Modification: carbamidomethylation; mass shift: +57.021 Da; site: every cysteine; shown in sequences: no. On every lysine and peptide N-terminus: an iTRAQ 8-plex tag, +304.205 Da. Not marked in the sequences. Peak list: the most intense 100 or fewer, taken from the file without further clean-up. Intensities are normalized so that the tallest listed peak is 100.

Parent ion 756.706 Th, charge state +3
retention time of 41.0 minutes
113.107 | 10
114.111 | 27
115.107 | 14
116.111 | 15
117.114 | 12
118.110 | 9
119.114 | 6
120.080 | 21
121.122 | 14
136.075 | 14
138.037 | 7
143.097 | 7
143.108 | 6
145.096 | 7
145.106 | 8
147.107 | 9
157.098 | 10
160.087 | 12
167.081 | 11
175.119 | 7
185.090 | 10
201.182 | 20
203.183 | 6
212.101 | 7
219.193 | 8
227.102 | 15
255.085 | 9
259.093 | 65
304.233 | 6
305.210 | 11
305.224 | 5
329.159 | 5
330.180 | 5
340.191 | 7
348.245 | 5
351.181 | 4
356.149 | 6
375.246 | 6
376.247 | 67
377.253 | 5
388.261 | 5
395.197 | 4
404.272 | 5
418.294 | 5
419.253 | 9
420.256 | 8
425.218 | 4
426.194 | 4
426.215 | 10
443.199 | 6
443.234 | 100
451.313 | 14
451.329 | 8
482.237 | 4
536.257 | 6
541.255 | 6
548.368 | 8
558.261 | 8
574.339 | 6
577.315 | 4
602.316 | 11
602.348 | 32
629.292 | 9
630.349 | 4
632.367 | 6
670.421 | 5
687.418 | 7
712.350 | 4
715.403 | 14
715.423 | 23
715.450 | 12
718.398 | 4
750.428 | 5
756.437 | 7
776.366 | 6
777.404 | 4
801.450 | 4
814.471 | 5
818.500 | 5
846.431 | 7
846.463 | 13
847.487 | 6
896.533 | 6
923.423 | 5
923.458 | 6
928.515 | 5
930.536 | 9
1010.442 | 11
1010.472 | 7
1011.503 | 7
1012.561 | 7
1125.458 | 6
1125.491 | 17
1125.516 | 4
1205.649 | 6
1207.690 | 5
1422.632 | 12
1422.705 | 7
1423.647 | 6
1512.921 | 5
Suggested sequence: APEIMPSIN[+0.9840]SFFADPNRG [0.98]
PTMs: deamidation on N9 | Formula: C94[13C]7H154N25[15N]O31S | Backbone bonds with an ion: 11 of 17 | Observed mass: 2267.096 Da
Fragment ions: 113.107 [tag reporter]; 114.111 [tag reporter]; 115.107 [tag reporter]; 116.111 [tag reporter]; 117.114 [tag reporter]; 118.110 [tag reporter]; 119.114 [tag reporter]; 121.122 [tag reporter]; 305.210 [whole tag]; 329.159 [y3-NH3]; 376.247 [b1]; 377.253 [b1 13C]; 426.215 [y4-NH3]; 443.234 [y4]; 558.261 [y5]; 574.339 [a3]; 602.348 [b3]; 629.292 [y6]; 715.423 [b4]; 776.366 [y7]; 846.463 [b5]; 923.423 [y8]; 1010.472 [y9]; 1125.491 [y10]; 1422.632 [y13]; 1423.647 [y13 13C]

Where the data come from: This one is from Arachis hypogaea. Recorded for this sample: run type: fraction series; material: shell; extract: high-pH reversed-phase peptide fraction; itraq channels: mixed treatment conditions. Proteins were subjected to digestion with trypsin. Acquisition was done on TripleTOF 5600.